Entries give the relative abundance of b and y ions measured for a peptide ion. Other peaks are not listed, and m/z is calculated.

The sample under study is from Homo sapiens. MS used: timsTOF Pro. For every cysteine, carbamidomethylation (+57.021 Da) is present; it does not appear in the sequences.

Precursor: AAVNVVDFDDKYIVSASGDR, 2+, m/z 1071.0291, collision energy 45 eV
347.167[42] <y3>|356.193[100] <b4>
434.199[28] <y4>|455.261[42] <b5>
505.237[51] <y5>|554.330[61] <b6>
592.269[29] <y6>|669.357[71] <b7>
691.337[33] <y7>|804.421[42] <y8>
816.425[25] <b8>|931.452[26] <b9>
967.484[9] <y9>|1046.479[36] <b10>
1472.702[28] <y13>|1549.790[19] <b14>

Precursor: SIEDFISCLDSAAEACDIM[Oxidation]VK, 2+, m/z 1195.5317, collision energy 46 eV
246.181[73] <y2>|393.217[100] <y3>
445.193[73] <b4>|506.301[75] <y4>
592.261[84] <b5>|621.328[74] <y5>
705.345[33] <b6>|781.358[59] <y6>
792.377[15] <b7>|852.395[70] <y7>
981.438[14] <y8>|1052.475[14] <y9>
1065.492[34] <b9>|1123.512[67] <y10>
1180.519[55] <b10>|1210.544[71] <y11>
1267.551[14] <b11>

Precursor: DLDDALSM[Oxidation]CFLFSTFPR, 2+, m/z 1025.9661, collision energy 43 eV
272.172[78] <y2>|344.145[40] <b3>
419.240[100] <y3>|459.172[55] <b4>
520.288[65] <y4>|530.209[79] <b5>
607.320[92] <y5>|643.293[61] <b6>
730.325[10] <b7>|754.388[63] <y6>
867.472[26] <y7>|877.361[22] <b8>
1014.541[47] <y8>|1037.391[23] <b9>
1174.571[53] <y9>|1184.460[38] <b10>
1297.544[46] <b11>|1321.607[35] <y10>
1408.639[10] <y11>|1444.612[41] <b12>
1592.760[18] <y13>

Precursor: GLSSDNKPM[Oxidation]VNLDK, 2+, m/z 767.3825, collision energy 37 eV
262.140[75] <y2>|375.224[94] <y3>
460.204[49] <b5>|489.267[37] <y4>
574.247[75] <b6>|588.335[70] <y5>
702.342[63] <b7>|735.371[58] <y6>
799.394[69] <b8>|832.423[100] <y7>
946.430[47] <b9>|960.518[22] <y8>
1074.561[31] <y9>|1272.625[41] <b12>
1276.620[27] <y11>

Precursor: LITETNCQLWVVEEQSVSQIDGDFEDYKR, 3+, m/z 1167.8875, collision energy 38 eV
227.175[35] <b2>|328.223[75] <b3>
457.266[37] <b4>|466.277[49] <y3>
515.235[45] <y8++>|558.313[100] <b5>
572.749[33] <y9++>|629.291[53] <y10++>
672.356[13] <b6>|710.347[25] <y5>
736.836[48] <y12++>|832.387[15] <b7>
857.415[31] <y6>|960.445[6] <b8>
1022.958[31] <y17++>|1029.464[7] <y8>
1072.493[44] <y18++>|1073.530[26] <b9>
1122.027[36] <y19++>|1144.491[6] <y9>
1215.066[22] <y20++>|1259.609[7] <b10>
1271.608[26] <y21++>|1335.638[42] <y22++>
1415.653[17] <y23++>|1523.198[7] <y25++>
1587.720[44] <y26++>|1638.244[28] <y27++>